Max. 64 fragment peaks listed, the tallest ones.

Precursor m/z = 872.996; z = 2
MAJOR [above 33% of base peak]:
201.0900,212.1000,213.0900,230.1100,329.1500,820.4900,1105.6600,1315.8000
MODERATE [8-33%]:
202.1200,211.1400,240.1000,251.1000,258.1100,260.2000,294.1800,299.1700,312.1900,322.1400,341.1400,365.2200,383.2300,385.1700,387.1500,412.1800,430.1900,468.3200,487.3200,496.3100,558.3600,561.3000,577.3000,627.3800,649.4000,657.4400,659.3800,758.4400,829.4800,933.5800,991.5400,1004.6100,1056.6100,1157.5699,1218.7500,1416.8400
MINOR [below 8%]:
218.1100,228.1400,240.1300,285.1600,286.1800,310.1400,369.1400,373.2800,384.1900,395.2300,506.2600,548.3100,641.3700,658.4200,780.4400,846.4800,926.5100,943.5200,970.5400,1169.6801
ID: AEQTPLTALYVANLIK, very strong
Modified residues: none | Formula: C80H133N19O24 | Cleavages seen: 13 of 15 | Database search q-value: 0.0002 | Species: Rattus norvegicus | Measured neutral mass: 1743.977 Da | Residues the ladder does not order: A1-E2, I15-K16
Fragment matches: y12 at 1315.8000; b2 at 201.0900; b3 at 329.1500; y7 at 820.4900; y10 at 1105.6600; y5 at 558.3600; b4 at 430.1900; y9 at 1004.6100; y8 at 933.5800; internal-PLTALY at 659.3800; internal-TPL at 312.1900; internal-PLTA at 383.2300; y6 at 657.4400; internal-TPL-18 at 294.1800; internal-PLTAL at 496.3100; y4 at 487.3200; y13 at 1416.8400; internal-EQ at 258.1100; b4-18 at 412.1800; internal-ANL at 299.1700; y2 at 260.2000; y11 at 1218.7500; y12-18(2+) at 649.4000; y3 at 373.2800

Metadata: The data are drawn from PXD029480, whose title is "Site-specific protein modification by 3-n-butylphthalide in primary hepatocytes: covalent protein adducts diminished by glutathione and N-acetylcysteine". The biological material was derived from Rattus norvegicus. The study compares the hepatotoxicity of 3-n-butylphthalide and its major metabolites in primary human and rat hepatocytes, and maps covalent protein adducts formed by the reactive metabolite 3-OH-NBP. It also tests whether glutathione or N-acetylcysteine reduces these adducts. The single deposited run appears to be a control sample from rat hepatocytes. The proteins had been digested by trypsin. The instrument was Q Exactive HF-X.